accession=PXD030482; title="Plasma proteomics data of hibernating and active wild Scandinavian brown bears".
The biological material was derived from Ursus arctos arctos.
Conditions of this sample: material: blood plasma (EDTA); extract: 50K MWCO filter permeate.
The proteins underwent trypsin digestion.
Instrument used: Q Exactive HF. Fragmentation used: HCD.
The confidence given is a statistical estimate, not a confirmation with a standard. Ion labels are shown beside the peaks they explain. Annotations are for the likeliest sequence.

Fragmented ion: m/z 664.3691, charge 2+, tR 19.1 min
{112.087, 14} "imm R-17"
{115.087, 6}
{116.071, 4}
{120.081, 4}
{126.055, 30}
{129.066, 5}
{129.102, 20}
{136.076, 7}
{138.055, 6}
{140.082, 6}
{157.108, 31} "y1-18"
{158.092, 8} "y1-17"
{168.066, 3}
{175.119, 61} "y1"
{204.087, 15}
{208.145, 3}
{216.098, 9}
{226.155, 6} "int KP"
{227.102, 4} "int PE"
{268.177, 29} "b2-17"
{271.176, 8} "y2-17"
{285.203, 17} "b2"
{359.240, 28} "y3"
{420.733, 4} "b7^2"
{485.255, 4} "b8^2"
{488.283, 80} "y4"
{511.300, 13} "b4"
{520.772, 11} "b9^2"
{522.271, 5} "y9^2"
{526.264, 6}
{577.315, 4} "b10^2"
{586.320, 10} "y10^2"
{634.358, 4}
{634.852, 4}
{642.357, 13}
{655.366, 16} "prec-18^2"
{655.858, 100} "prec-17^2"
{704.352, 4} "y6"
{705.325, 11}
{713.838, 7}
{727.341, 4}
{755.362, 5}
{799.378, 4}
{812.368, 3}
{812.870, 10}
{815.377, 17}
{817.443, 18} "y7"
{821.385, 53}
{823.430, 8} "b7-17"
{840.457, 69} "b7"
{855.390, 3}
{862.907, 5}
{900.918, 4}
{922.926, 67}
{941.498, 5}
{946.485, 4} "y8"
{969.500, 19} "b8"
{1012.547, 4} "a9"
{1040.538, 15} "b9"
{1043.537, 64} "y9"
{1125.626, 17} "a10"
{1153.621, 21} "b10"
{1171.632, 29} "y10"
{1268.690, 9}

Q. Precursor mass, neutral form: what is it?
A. In daltons, 1326.724, from (m/z − 1.00728) × 2.

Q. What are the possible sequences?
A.
  RKPELTDEALR, probability 0.99

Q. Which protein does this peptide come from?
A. Afamin (AFM, A0A452RML3, Ursus americanus), residues 557 to 567 (other genes whose proteins hold it: 1).

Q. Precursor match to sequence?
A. Error -1.4 ppm vs. calculated m/z 664.3701.